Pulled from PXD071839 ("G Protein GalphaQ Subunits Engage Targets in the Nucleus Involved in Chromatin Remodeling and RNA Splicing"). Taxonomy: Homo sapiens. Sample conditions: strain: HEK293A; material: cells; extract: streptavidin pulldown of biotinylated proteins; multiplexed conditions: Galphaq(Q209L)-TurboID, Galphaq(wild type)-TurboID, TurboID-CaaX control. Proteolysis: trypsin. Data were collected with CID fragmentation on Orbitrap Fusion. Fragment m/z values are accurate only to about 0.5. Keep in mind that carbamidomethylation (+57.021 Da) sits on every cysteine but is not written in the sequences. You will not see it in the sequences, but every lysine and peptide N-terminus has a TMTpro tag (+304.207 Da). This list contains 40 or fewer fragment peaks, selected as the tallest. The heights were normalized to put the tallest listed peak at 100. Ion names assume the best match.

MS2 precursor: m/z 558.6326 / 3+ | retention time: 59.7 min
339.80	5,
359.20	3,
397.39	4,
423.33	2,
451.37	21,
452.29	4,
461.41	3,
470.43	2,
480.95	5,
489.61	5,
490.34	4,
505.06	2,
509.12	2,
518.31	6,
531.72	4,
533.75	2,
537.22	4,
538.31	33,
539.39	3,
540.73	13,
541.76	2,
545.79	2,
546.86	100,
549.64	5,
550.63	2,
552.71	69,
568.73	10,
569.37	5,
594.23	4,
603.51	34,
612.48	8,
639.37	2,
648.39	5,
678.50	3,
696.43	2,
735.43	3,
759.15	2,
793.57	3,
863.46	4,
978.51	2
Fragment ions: y(1) +K at 451.37; y(2) +S at 538.31; y(3) +T at 639.37; y(4) +G at 696.43; b(3) +GGA at 490.34; b(5) +GT at 648.39; b(6) +S at 735.43; b(7) +Q at 863.46; b(8) +D at 978.51; b(9)++ +G at 518.31; b(10)++ +T at 568.73; b(11)++ +S at 612.48; y(4)-H2O at 678.50; b(11)-H2O++ at 603.51; p-H2O+++ at 552.71; y(1) isotope at 452.29; y(2) isotope at 539.39
Putative peptide: GGAGTSQDGTSK
P(correct): 0.99
Alternative assignments: none found
Mods: only the fixed ones
Chemical formula: C56[13C]14H118N16[15N]4O26
Theoretical neutral mass: 1672.8877 Da
Error: -7.0 ppm
Share of listed intensity explained: 54%
Backbone bonds with an ion: 8 of 11
Species: Homo sapiens
Neutral mass: 1672.876 Da